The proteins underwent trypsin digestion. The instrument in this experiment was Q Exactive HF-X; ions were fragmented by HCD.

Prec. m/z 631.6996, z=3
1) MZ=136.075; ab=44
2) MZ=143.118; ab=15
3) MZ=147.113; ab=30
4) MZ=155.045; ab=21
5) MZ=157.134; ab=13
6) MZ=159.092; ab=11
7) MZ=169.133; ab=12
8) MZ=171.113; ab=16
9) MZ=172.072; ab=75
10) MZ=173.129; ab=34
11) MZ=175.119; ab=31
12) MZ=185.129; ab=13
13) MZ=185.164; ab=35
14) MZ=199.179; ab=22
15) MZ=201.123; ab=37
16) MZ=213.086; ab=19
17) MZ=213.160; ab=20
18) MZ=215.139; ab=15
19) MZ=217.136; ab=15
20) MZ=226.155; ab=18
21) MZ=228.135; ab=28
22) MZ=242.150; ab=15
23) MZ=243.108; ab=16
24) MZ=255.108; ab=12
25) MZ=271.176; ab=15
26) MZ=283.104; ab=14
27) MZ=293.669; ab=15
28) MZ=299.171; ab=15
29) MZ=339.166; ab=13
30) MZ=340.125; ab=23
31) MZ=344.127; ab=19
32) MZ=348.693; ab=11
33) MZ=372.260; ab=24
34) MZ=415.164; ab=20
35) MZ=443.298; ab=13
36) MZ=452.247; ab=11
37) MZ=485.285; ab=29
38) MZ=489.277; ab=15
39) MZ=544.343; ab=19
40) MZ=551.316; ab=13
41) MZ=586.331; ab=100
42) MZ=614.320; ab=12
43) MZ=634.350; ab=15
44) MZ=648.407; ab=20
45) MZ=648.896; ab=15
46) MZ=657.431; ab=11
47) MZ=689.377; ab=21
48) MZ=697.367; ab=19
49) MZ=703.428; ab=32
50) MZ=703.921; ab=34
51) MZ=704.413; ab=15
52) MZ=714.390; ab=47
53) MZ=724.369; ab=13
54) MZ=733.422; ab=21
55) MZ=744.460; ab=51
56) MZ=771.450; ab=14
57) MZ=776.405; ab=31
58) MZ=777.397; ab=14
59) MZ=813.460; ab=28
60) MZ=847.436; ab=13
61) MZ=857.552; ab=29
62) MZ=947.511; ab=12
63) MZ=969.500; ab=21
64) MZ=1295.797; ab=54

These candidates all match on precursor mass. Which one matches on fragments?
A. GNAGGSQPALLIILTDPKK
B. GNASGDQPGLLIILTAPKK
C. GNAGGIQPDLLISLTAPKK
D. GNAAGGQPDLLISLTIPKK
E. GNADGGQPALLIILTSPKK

Answer: C
Matching b and y ions: 4 for A, 7 for B, 11 for C, 4 for D and 5 for E.

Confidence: 99%
Explained peaks:
y1	147.113
b2-NH3	155.045
b2	172.072
int GGI	228.135
b3	243.108
b4-NH3	283.104
int GIQ	299.171
b5-NH3	340.125
y3	372.260
y4	443.298
y5	544.343
y12(2+)	648.407
y6	657.431
y13-H2O(2+)	703.428
y13-NH3(2+)	703.921
y7	744.460
y8	857.552
y12	1295.797